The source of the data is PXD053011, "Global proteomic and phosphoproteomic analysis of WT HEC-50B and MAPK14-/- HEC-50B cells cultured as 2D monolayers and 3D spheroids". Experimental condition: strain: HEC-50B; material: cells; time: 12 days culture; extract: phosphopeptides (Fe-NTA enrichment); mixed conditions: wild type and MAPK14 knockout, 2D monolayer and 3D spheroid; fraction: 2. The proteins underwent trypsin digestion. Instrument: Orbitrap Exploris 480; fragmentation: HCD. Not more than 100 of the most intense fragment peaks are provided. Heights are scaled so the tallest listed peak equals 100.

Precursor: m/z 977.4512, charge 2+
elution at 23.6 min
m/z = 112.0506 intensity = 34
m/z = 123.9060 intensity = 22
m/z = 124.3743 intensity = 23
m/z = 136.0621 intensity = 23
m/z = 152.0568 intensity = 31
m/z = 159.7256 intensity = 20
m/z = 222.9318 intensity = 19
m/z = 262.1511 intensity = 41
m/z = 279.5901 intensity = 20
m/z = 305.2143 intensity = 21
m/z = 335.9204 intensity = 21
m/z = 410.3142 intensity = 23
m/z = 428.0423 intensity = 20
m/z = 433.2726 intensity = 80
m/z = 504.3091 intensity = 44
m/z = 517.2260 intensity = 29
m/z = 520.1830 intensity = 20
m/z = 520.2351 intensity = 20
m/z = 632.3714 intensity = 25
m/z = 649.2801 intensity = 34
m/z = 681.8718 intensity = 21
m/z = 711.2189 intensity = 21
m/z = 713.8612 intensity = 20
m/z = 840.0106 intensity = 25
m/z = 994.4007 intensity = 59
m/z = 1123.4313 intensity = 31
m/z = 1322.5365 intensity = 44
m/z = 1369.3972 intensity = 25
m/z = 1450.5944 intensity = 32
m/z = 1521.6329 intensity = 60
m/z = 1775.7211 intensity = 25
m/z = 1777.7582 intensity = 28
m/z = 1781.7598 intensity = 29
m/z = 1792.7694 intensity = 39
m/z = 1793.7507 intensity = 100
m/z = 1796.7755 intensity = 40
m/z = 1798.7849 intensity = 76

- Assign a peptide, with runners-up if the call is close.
  1. [TMTpro]-QAQAQESEEEEESR	99%

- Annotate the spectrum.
  262.1511  y2
520.2351  y4
649.2801  y5
994.4007  y8
1123.4313  y9
1322.5365  y11
1450.5944  y12
1521.6329  y13
433.2726  b1
504.3091  b2
632.3714  b3
305.2143  tag ion

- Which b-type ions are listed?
  b1, b2 and b3.

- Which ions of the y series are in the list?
  y2, y4, y5, y8, y9, y11, y12 and y13.

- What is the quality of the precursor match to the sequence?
  The calculated m/z comes out at 977.4515, for an error of -0.3 ppm.

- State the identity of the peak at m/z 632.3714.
  The ion b3 accounts for m/z 632.3714: the first 3 residues (QAQ), charge 1+.